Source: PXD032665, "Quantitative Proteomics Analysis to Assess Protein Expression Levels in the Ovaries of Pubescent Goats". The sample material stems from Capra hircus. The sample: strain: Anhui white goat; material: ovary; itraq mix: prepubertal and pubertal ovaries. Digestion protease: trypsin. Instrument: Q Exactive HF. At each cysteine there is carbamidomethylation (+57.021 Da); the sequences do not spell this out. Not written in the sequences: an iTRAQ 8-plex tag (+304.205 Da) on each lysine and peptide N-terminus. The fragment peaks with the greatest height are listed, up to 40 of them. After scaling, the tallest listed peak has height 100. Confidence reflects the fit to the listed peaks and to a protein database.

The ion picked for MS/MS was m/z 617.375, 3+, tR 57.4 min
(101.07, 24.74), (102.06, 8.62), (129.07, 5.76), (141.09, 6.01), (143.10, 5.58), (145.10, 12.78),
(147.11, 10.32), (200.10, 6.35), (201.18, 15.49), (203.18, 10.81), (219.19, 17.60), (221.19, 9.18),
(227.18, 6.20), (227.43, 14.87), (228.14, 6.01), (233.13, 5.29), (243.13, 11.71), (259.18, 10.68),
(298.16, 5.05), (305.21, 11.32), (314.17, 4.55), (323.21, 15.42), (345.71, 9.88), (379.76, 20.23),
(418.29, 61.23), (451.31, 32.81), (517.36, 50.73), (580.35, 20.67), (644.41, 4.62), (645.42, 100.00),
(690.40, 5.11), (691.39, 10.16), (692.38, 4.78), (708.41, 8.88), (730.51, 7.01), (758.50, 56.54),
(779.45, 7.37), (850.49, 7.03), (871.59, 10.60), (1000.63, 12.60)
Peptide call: LVQLLEAAQEK - 99%
Modified residues: only the fixed ones | Elemental formula: C69[13C]14H144N20[15N]2O24 | Bonds covered: 10 of 10 | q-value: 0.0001 | Observed mass: 1849.103 Da | Residues the ladder does not order: none
Fragment ions: 101.07 -> imm(Q), 102.06 -> imm(E), 200.10 -> internal AQ, 227.18 -> internal LL, 228.14 -> internal VQ, 243.13 -> internal LE, 305.21 -> tag ion, 314.17 -> internal LEA, 345.71 -> y3-H2O^2, 418.29 -> b1, 451.31 -> y1, 517.36 -> b2, 580.35 -> y2, 645.42 -> b3, 690.40 -> y3-H2O, 691.39 -> y3-NH3, 708.41 -> y3, 730.51 -> a4, 758.50 -> b4, 779.45 -> y4, 850.49 -> y5, 871.59 -> b5, 1000.63 -> b6